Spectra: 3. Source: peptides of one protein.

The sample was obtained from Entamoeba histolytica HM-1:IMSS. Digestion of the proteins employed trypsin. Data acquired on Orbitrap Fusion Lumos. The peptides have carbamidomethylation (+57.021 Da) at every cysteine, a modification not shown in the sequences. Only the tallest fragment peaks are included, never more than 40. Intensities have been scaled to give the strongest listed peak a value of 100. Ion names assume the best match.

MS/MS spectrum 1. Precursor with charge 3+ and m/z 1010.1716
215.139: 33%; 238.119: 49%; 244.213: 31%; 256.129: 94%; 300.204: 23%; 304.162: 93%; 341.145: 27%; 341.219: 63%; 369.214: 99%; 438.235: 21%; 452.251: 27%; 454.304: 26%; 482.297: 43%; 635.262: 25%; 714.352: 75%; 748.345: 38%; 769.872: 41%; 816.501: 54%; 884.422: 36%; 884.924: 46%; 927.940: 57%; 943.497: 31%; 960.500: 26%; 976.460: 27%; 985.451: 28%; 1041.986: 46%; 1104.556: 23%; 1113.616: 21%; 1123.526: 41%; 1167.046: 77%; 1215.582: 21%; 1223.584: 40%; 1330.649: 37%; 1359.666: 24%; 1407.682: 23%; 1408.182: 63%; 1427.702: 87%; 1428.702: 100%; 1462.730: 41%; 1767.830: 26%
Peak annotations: b2 (215.139), internal PSA-H2O (238.119), internal PSA (256.129), y2 (304.162), internal PDQ (341.145), internal IPSA (369.214), b5-H2O (452.251), internal PSALL (482.297), y5 (635.262), y12²⁺ (714.352), y6 (748.345), y13-NH3²⁺ (769.872), y15²⁺ (884.422), y15²⁺ isotope (884.924), y16²⁺ (927.940), y8 (976.460), y17²⁺ (985.451), y18²⁺ (1041.986), y9 (1104.556), y19²⁺ (1123.526), y20²⁺ (1167.046), y10-H2O (1215.582), y21²⁺ (1223.584), y11 (1330.649), y25²⁺ (1407.682), y25²⁺ isotope (1408.182), y12 (1427.702), y12 isotope (1428.702), y15 (1767.830)
Call: TIPSALLSYLDSPDQPPEKLDITDDER
ID confidence: 99%

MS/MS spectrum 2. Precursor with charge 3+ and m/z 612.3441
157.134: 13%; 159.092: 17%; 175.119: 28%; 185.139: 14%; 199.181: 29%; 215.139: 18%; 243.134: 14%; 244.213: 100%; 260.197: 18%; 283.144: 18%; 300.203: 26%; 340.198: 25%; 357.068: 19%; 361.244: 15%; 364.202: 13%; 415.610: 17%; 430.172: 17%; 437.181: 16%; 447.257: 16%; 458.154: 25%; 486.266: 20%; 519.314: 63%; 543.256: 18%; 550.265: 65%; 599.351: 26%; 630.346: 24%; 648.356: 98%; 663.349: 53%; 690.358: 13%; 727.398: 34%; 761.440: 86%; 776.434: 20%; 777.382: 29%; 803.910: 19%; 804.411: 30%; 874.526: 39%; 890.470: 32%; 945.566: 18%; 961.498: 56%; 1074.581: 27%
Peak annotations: internal TL (215.139), internal EL (243.134), y2 (260.197), y3 (361.244), b6²⁺ (364.202), y5 (519.314), y6-H2O (630.346), y6 (648.356), b6 (727.398), y7 (761.440), y8 (874.526), b7 (890.470), y9 (945.566), b8 (961.498), b9 (1074.581)
Call: IKELQDYALLEGTTLK
ID confidence: 98%

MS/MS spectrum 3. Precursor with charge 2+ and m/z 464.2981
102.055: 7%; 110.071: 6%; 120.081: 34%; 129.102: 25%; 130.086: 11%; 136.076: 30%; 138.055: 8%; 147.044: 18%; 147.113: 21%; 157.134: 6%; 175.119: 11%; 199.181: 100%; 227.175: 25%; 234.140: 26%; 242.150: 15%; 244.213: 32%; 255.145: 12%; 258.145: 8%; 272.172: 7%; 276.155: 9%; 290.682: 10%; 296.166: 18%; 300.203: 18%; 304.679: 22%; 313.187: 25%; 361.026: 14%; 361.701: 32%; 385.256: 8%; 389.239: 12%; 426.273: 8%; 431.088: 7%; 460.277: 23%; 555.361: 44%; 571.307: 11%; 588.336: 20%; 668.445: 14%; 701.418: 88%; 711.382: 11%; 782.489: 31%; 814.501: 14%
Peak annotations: immonium E (102.055), y1-H2O (129.102), y1-NH3 (130.086), y1 (147.113), a2 (199.181), b2 (227.175), internal IQ (242.150), y2-H2O (258.145), y2 (276.155), internal IQA (313.187), y3 (389.239), internal IIQA (426.273), y4 (460.277), y5-NH3 (571.307), y5 (588.336), y6 (701.418), y7 (814.501)
Call: LIIQALEK
ID confidence: 99%

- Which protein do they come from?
  J domain-containing protein (EHI_188910, C4M2V8).